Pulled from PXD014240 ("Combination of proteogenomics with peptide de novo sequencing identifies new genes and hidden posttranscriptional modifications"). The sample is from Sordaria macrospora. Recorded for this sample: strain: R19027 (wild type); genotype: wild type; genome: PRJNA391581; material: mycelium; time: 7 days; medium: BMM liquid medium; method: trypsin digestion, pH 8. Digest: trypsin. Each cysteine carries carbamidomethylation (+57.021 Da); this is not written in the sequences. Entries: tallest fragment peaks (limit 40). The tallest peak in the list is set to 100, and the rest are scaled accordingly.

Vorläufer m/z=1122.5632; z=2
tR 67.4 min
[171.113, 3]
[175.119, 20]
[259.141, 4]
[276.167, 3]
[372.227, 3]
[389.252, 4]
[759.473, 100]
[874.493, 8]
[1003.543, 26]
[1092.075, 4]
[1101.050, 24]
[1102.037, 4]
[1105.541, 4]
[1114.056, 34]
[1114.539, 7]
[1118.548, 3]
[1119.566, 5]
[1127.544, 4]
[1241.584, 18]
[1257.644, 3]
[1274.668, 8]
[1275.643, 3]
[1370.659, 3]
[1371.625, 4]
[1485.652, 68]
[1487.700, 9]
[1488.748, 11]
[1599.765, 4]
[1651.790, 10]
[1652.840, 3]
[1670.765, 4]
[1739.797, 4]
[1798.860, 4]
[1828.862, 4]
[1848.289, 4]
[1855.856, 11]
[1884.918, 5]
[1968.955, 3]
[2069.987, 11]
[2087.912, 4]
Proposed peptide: GLATSFYTERDEDLASVLTR
How sure: 0.90
PTMs: none; Theoretical neutral mass: 2243.1070 Da; Bonds covered: 8 of 19; From protein: RNA helicase (SMACR_05246, A0A8S8ZUH8); Position in protein: 516-535; Protein's organism: Sordaria macrospora; Neutral mass: 2243.112 Da; Stretches of unproven order: G1-L2, A3-E9, R10-D11, L14-V17
Labelled peaks: {"175.119": "y1 +R", "276.167": "y2 +T", "389.252": "y3 +L", "759.473": "y7", "874.493": "y8 +D", "1003.543": "y9 +E", "1274.668": "y11 +RD", "171.113": "b2 +GL", "1241.584": "b11", "1485.652": "b13 +ED", "1855.856": "b17", "1968.955": "b18 +L", "2069.987": "b19 +T", "259.141": "y2-NH3", "372.227": "y3-NH3", "1257.644": "y11-NH3", "1884.918": "y16-NH3", "1739.797": "b16-NH3", "1114.056": "parent-NH3²⁺"}